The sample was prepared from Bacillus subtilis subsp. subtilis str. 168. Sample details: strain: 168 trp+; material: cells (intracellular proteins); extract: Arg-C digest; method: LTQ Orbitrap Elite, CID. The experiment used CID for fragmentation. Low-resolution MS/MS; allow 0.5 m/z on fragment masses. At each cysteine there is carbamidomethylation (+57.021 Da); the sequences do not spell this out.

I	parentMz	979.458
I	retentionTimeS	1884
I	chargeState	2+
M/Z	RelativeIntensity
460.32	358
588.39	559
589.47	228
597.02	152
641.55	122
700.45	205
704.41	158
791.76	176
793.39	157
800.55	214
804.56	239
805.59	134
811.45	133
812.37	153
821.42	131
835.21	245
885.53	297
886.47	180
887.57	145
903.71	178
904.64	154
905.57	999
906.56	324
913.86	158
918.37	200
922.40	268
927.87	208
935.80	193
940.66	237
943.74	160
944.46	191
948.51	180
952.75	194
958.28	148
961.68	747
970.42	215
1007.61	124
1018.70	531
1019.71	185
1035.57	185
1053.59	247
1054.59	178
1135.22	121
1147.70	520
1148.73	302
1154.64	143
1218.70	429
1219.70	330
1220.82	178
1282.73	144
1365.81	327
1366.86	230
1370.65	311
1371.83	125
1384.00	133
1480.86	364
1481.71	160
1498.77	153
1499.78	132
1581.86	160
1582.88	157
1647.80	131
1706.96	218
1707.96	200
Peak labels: 460.32 -> y4, 588.39 -> y5 +K, 804.56 -> y7 +TD, 905.57 -> y8 +T, 1018.70 -> y9 +I, 1147.70 -> y10 +E, 1218.70 -> y11 +A, 1365.81 -> y12 +F, 1480.86 -> y13 +D, 835.21 -> y15^2 +TS, 885.53 -> y16^2 +T, 811.45 -> b8, 1053.59 -> b10 +EI, 1154.64 -> b11 +T, 1370.65 -> b13 +TD, 1498.77 -> b14 +K, 793.39 -> b8-H2O, 922.40 -> b9-H2O, 1035.57 -> b10-H2O, 1706.96 -> b16-H2O, 970.42 -> parent-H2O^2, 589.47 -> y5 M+1, 805.59 -> y7 M+1, 906.56 -> y8 M+1, 1019.71 -> y9 M+1, 1054.59 -> b10 M+1, 1148.73 -> y10 M+1, 1219.70 -> y11 M+1, 1366.86 -> y12 M+1, 1371.83 -> b13 M+1, 1499.78 -> b14 M+1, 1707.96 -> b16-H2O M+1
Possible identities:
1. GMTTSDFAEITTDKPEKS - 99%
Elemental formula: C82H132N20O33S | Calculated mass: 1956.8986 Da | Matched intensity: 61% | Backbone bonds with an ion: 11 of 17 | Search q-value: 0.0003 | Protein: Large ribosomal subunit protein uL2 (rplB, P42919) | Location: 15-32 | Order taken from the database: G1-M2, T4-S5, T12-D13, P15-S18